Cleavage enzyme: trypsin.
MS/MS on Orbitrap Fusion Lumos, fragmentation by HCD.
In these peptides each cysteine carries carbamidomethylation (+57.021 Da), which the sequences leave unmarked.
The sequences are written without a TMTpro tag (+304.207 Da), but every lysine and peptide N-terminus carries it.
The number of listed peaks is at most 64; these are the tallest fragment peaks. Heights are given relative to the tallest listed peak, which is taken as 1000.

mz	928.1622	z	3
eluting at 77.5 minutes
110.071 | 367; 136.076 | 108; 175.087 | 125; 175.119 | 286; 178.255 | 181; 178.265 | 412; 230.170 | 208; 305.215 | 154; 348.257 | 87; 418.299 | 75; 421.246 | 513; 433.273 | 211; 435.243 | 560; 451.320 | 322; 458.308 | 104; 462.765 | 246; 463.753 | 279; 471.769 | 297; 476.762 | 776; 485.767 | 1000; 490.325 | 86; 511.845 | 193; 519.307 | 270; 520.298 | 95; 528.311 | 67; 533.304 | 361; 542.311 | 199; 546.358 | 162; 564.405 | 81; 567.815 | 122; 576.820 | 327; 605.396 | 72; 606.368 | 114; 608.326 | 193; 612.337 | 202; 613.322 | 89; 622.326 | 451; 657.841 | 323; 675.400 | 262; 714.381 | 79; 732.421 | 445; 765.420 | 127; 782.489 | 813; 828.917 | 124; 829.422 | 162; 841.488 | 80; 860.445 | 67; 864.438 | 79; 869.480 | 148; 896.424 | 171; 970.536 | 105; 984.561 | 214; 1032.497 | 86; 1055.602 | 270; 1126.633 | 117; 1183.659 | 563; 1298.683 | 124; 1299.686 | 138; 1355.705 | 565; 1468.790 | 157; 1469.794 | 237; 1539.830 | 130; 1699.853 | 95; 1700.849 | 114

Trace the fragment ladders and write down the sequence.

The precursor's neutral mass is 2781.465 Da, given m/z 928.1622 and charge 3+.

Take water plus a proton (19.018) as the start and read the y series from the C-terminus:
y1 175.119: +156.101 = R
y? 458.308: +283.189 = unidentified residues
y? 782.489: +324.181 = unidentified residues
y? 984.561: +202.072 = possibly A + M, or D + S (order not shown)
y? 1055.602: +71.041 = A
y? 1126.633: +71.031 = A
y? 1183.659: +57.026 = G
y? 1298.683: +115.024 = D
y? 1355.705: +57.022 = G
y? 1468.790: +113.085 = L/I
y? 1539.830: +71.040 = A
y? 1699.853: +160.023 = C(+57.02)
Step from the final y ion to the whole peptide (MH+): 1082.62 = unidentified residues

b series from the N-terminal end, starting value H+ (1.007):
b1 433.273: +432.266 = Q with the terminal +304.21
b2 546.358: +113.085 = L/I
b3 675.400: +129.042 = E
b4 732.421: +57.021 = G
b5 869.480: +137.059 = H
b6 970.536: +101.056 = T

b 970.536 plus y 1699.853 differs from the neutral mass plus two protons by 113.09 = L/I

Reading, N- to C-terminus: QLEGHTLCALGDGAA<gap 202.072><gap 324.181><gap 283.189>R (unresolved stretches are given as masses). Leu and Ile weigh the same, so both are written L.

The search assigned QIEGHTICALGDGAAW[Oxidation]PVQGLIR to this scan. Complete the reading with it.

The gap of 202.072 is W[Oxidation], calculated 202.074.
The gap of 324.181 is PVQ, calculated 324.180.
The gap of 283.189 is GLI, calculated 283.190.
Peptide mass: 2781.456 Da (calculated).

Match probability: 0.90
Fragment assignments: 485.767 [b6++] | 782.489 [y7] | 476.762 [b6-H2O++] | 1355.705 [y13] | 1183.659 [y11] | 435.243 [b5++] | 622.326 [b8++] | 732.421 [b4] | 110.071 [H immonium] | 533.304 [b7-H2O++] | 657.841 [b9++] | 175.119 [y1] | 1055.602 [y9] | 675.400 [b3] | 1469.794 [y14 iso1] | 984.561 [y8] | 433.273 [b1] | 542.311 [b7++] | 546.358 [b2] | 829.422 [b13++ iso1] | 1468.790 [y14] | 305.215 [intact tag] | 869.480 [b5] | 1299.686 [y12 iso1] | 1539.830 [y15] | 828.917 [b13++] | 1298.683 [y12] | 1126.633 [y10] | 1700.849 [y16 iso1] | 970.536 [b6] | 458.308 [y4] | 1699.853 [y16] | 613.322 [b8-H2O++] | 841.488 [a5] | 714.381 [b10++] | 864.438 [b14++]